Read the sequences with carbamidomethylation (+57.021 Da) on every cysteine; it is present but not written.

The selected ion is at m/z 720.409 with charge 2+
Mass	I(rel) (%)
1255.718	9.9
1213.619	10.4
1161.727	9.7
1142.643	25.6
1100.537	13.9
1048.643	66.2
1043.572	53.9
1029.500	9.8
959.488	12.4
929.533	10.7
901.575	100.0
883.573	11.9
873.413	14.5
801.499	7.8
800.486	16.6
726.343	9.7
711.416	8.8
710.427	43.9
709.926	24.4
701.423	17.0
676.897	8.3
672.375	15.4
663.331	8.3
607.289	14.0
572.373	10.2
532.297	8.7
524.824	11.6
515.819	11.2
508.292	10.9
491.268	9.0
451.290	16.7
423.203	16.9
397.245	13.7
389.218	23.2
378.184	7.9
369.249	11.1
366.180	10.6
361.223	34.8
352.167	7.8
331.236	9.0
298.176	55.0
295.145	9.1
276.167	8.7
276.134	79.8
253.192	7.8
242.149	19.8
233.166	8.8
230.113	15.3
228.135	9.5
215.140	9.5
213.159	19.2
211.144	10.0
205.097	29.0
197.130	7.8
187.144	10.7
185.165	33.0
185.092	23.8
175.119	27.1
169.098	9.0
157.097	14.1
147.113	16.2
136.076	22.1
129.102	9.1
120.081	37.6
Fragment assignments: 129.10 [y1-H2O], 147.11 [y1], 157.10 [a2], 185.09 [b2], 298.18 [b3], 331.24 [y3], 369.25 [a4], 397.25 [b4], 572.37 [y5], 676.90 [y12^2], 701.42 [y6], 800.49 [y7], 929.53 [y8], 1043.57 [y9], 1142.64 [y10], 1255.72 [y11]
Putative peptide: SPLVNEVELQAIK
Match confidence: high
PTMs: none | Chemical formula: C64H110N16O21 | Theoretical neutral mass: 1438.8031 Da | Explained intensity: 25% | Bonds covered: 10 of 12 | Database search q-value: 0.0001 | Organism: Synechocystis sp. | Observed mass: 1438.803 Da

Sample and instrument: The sample derives from Synechocystis sp. PCC 6803 substr. GT-S. Recorded for this sample: treatment: BS3 chemical cross-linking. Enzyme: trypsin. Instrument = Q Exactive HF.